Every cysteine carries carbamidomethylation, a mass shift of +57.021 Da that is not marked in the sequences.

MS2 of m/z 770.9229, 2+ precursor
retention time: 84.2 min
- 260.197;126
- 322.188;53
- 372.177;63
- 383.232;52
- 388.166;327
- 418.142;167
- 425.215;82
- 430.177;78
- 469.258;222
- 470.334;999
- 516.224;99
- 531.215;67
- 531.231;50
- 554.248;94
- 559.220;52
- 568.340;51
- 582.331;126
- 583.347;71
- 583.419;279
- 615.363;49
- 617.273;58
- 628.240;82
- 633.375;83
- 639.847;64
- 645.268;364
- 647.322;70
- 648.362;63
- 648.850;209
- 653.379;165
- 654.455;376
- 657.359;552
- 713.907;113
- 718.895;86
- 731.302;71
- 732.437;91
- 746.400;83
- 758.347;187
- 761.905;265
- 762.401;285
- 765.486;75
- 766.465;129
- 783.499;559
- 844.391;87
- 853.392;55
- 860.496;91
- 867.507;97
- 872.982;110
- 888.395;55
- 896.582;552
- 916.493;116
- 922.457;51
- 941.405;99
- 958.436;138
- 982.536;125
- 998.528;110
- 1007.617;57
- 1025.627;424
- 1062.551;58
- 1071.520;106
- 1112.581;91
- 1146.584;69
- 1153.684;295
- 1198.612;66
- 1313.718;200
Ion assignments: y2 = 322.188, y3 = 469.258, y5 = 653.379, b7-NH3 = 758.347, p-NH3++ = 762.401, y6 = 766.465, y7 = 867.507, y8 = 982.536, y10 = 1198.612
Sequence: KTLSEDTIAIFFR [99%]
Chemical formula: C71H113N17O21
Monoisotopic mass: 1539.8297 Da
Mass error: +1.0 ppm
Bond coverage: 7 of 12
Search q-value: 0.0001
Precursor neutral mass: 1539.831 Da
Order not shown by the fragments: K1-L3, S4-E5, A9-I10, F12-R13

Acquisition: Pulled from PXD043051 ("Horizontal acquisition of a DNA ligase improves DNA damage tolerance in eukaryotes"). The sample comes from Adineta vaga. The sample: material: whole animal soluble protein extract. For digestion, trypsin was used. MS used: timsTOF Pro.